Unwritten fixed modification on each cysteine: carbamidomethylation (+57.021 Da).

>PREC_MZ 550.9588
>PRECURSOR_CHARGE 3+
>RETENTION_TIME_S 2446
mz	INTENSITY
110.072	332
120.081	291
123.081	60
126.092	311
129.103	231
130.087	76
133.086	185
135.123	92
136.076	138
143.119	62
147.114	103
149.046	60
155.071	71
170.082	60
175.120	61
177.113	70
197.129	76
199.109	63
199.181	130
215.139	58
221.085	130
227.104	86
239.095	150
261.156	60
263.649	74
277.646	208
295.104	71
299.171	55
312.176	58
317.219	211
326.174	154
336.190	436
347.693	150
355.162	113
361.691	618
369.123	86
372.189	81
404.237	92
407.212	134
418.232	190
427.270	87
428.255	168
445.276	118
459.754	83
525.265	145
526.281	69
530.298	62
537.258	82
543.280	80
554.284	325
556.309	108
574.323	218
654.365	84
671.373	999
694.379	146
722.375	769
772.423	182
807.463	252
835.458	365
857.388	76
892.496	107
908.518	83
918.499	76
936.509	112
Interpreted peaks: 147.114 -> y1 +K, 407.212 -> b3 +[+42.0106]-AHR, 554.284 -> b4 +F, 277.646 -> b4^2, 326.174 -> b5^2 +P, 722.375 -> b6 +A, 361.691 -> b6^2, 835.458 -> b7 +L, 418.232 -> b7^2, 936.509 -> b8 +T, 129.103 -> y1-H2O, 130.087 -> y1-NH3, 537.258 -> b4-NH3, 918.499 -> b8-H2O, 459.754 -> b8-H2O^2, 694.379 -> a6, 807.463 -> a7, 355.162 -> int(PEQ), 110.072 -> Imm-H, 120.081 -> Imm-F
Proposed peptides:
1. [+42.0106]-AHRFPALTPEQK[+86.0004]K (confident)
PTMs: acetylation on the N-terminus and malonylation on K12; Molecular formula: C74H115N21O22; Theoretical neutral mass: 1649.8526 Da; Precursor error: +1.2 ppm; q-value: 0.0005

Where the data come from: Taxon: Mus musculus. Sample details: material: liver; genotype: Acsf3 knockdown (sh-Acsf3); time: 21 hour; extract: anti-malonyl-lysine antibody enrichment; spike-in: heavy SILAC liver reference mix. Digested with trypsin. Note that the data were acquired on Orbitrap Exploris 480 with HCD fragmentation.